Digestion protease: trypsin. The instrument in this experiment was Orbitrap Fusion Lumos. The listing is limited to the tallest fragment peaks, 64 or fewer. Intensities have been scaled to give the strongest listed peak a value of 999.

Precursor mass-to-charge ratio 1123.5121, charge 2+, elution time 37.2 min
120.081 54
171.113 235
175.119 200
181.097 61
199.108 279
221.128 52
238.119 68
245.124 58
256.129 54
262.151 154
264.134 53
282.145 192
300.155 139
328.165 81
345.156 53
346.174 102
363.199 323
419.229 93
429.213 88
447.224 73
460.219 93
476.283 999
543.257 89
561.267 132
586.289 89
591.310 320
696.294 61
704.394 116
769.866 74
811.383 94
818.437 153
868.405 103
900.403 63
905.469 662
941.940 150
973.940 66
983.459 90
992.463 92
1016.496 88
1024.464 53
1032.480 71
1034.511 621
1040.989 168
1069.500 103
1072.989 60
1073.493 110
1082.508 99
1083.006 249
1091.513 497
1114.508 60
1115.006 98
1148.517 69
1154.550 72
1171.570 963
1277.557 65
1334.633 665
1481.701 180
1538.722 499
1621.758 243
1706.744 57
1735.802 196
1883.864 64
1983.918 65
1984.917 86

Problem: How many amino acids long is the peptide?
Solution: 19 amino acid residues.

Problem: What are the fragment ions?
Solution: 175.119 = y1 +R; 262.151 = y2 +S; 363.199 = y3 +T; 476.283 = y4 +I; 591.310 = y5 +D; 704.394 = y6 +I; 818.437 = y7 +N; 905.469 = y8 +S; 1034.511 = y9 +E; 1171.570 = y10 +H; 586.289 = y10(2+); 1334.633 = y11 +Y; 1481.701 = y12 +F; 1538.722 = y13 +G; 769.866 = y13(2+); 900.403 = y15(2+) +NM[+15.9949]; 973.940 = y16(2+) +F; 1024.464 = y17(2+) +T; 1072.989 = y18(2+) +P; 199.108 = b2 +TP; 300.155 = b3 +T; 447.224 = b4 +F; 561.267 = b5 +N; 245.124 = y2-NH3; 346.174 = y3-NH3; 1016.496 = y9-H2O; 1154.550 = y10-NH3; 1621.758 = y14-CH4SO; 1735.802 = y15-CH4SO; 868.405 = y15-CH4SO(2+); 941.940 = y16-CH4SO(2+); 1983.918 = y17-CH4SO; 992.463 = y17-CH4SO(2+); 1040.989 = y18-CH4SO(2+); 181.097 = b2-H2O; 282.145 = b3-H2O; 429.213 = b4-H2O; 543.257 = b5-H2O; 1148.517 = b10-CH4SO; 1277.557 = b11-CH4SO; 1706.744 = b15-CH4SO; 171.113 = a2; 419.229 = a4; 1091.513 = prec-CH4SO(2+); 1114.508 = prec-H2O(2+); 1115.006 = prec-NH3(2+); 460.219 = internal PTFN; 120.081 = F immonium; 1073.493 = y18(2+) 13C; 1984.917 = y17-CH4SO 13C

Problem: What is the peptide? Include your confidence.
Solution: TPTFNM[+15.9949]GFYHESNIDITSR
ID confidence: 99%
Competing matches: n/a